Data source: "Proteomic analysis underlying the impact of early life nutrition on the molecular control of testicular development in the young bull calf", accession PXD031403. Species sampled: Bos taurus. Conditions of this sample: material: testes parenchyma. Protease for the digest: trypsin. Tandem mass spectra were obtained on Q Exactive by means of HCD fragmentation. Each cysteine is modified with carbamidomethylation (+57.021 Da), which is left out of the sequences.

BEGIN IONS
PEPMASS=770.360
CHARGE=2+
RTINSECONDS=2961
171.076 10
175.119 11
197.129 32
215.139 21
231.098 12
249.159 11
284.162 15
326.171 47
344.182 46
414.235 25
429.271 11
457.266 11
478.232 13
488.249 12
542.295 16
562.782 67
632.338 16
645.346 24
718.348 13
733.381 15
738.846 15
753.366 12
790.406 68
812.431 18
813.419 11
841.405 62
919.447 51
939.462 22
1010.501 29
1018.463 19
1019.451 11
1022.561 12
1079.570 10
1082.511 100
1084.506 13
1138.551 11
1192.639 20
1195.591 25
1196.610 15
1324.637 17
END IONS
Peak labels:
ion	m/z
y(4)	478.232
y(8)	939.462
y(9) +A	1010.501
y(10) +Q	1138.551
Candidates, best first:
  GSDAAQAAQYVAMEK - 90%
Elemental formula: C64H102N18O24S | Share of listed intensity explained: 8% | From protein: KIAA1217 (KIAA1217, A0A3Q1N716) | Species: Bos taurus | Measured neutral mass: 1538.705 Da | Order not shown by the fragments: G1-A5, A8-V11, A12-K15
Likely interfering peptide: ITEIYEGTSEIQR/2 at m/z 769.89, with y(1) 175.119, b(2) 215.139, b(3) 344.182, b(4) 457.266, y(5) 632.338, y(6) 733.381, y(7) 790.406, y(8) 919.447, y(9) 1082.511, y(10) 1195.591, y(11) 1324.637